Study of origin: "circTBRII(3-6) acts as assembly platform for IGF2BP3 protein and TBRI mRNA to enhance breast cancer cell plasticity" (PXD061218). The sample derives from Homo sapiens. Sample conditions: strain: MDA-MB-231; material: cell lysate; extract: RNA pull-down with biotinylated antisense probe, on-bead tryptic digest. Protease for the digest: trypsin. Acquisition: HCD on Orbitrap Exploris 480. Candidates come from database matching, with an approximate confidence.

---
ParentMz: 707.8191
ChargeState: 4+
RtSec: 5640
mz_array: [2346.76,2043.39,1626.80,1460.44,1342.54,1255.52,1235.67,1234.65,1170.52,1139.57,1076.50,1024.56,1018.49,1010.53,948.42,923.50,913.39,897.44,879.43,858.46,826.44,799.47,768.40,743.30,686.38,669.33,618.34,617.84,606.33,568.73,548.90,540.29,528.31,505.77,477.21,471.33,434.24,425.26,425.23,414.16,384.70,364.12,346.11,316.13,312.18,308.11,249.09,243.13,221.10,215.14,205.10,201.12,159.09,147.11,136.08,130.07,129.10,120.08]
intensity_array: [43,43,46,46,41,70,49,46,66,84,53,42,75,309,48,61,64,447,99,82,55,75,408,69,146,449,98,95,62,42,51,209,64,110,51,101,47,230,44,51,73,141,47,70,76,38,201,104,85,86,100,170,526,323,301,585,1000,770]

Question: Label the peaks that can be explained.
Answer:
- imm(W), 159.09
- int LS, 201.12
- int EL-CO, 215.14
- a2+, 221.10
- int EL, 243.13
- b2+, 249.09
- y2+, 312.18
- int WE, 316.13
- b3-H2O+, 346.11
- b3+, 364.12
- y6++, 384.70
- int SDNP, 414.16
- y3+, 425.26
- b4+, 477.21
- y8++, 505.77
- y4+, 540.29
- y5+, 669.33
- b13-H2O++, 743.30
- y6+, 768.40
- y7-H2O+, 879.43
- y7+, 897.44
- y8+, 1010.53
- y16++, 1018.49
- b10-CH4SO+, 1076.50
- y9+, 1139.57

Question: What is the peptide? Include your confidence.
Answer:
#1 M[Oxidation]TDLSDNPIHESM[Oxidation]WELEVEDLHR, 0.99

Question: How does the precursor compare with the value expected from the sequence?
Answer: Referenced to the computed m/z of 707.8180, the error is +1.5 ppm.